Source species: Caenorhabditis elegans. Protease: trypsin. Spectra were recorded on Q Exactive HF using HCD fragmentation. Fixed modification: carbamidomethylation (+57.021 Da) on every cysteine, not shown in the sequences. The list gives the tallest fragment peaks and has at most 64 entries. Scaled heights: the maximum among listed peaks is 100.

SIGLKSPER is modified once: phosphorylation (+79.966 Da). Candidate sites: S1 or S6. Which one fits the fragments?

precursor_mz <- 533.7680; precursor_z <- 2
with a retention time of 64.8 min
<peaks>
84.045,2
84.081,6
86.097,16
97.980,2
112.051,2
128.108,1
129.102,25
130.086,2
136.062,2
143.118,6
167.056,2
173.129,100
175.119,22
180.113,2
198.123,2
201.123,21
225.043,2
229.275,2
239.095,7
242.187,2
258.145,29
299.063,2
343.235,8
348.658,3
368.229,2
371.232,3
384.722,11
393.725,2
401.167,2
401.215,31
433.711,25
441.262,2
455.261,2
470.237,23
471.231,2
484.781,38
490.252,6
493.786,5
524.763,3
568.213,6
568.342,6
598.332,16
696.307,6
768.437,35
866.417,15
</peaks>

Take b2 at 201.123, b3 at 258.145 and y7²⁺ at 433.711: this evidence fits S6 and not S1. The modification sits at S6, so the peptide is SIGLKS[+79.9663]PER.

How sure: secure, 99%
Peaks accounted for: y1 175.12; y3 401.22; y4 568.21; y5 696.31; y5²⁺ 348.66; y7 866.42; y7²⁺ 433.71; y8²⁺ 490.25; b2 201.12; b3 258.15; b4 371.23; y4-H3PO4 470.24; y5-H3PO4 598.33; y7-H3PO4 768.44; y7-H3PO4²⁺ 384.72; y8-H3PO4²⁺ 441.26; b6-H3PO4 568.34; a2 173.13; a4 343.24; precursor-H3PO4²⁺ 484.78; precursor-H2O²⁺ 524.76; internal LK 242.19; imm. E-H2O 84.05; imm. K-NH3 84.08; imm. L/I 86.10